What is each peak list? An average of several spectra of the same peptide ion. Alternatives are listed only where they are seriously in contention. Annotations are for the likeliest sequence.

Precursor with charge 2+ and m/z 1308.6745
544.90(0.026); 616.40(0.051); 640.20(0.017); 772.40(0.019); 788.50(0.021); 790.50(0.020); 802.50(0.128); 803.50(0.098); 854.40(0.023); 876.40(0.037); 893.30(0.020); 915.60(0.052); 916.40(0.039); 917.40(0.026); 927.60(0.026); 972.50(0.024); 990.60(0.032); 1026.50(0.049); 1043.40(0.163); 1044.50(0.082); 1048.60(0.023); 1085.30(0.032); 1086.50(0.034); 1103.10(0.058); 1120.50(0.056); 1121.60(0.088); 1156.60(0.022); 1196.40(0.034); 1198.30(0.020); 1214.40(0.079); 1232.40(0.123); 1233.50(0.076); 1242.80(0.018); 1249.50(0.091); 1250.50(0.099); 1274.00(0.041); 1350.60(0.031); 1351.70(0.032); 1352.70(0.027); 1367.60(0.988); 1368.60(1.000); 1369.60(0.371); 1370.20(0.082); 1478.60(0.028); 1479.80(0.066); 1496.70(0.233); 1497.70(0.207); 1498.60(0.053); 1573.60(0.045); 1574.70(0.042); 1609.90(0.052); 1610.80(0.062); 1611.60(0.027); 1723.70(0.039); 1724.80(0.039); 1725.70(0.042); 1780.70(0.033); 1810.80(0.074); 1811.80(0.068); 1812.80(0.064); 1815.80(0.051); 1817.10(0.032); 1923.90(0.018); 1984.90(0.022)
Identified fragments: 616.40 -> y5 | 802.50 -> y6 +W | 915.60 -> y7 +I | 1043.40 -> y8 +Q | 1156.60 -> y9 +I | 1367.60 -> y11 +PN | 1496.70 -> y12 +E | 1609.90 -> y13 +L | 1723.70 -> y14 +N | 1810.80 -> y15 +S | 1923.90 -> y16 +L | 893.30 -> b8 | 1120.50 -> b10 +NL | 1249.50 -> b11 +E | 1573.60 -> b14 +PNI | 1026.50 -> y8-NH3 | 1350.60 -> y11-NH3 | 1478.60 -> y12-H2O | 1479.80 -> y12-NH3 | 788.50 -> b7-H2O | 876.40 -> b8-NH3 | 1232.40 -> b11-NH3 | 916.40 -> y7 iso1 | 1044.50 -> y8 iso1 | 1233.50 -> b11-NH3 iso1 | 1351.70 -> y11-NH3 iso1 | 1368.60 -> y11 iso1 | 1497.70 -> y12 iso1 | 1574.70 -> b14 iso1 | 1610.80 -> y13 iso1 | 1724.80 -> y14 iso1 | 1811.80 -> y15 iso1
Peptide candidates: {"LSSQYNLSNLEPNIQIWNVDLR": "99%"}
PTMs: none | Formula: C116H182N32O37 | Taxon: Escherichia coli

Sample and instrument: The specimen is from Escherichia coli. Fragmentation | CID. Fragment tolerance: 0.5 m/z.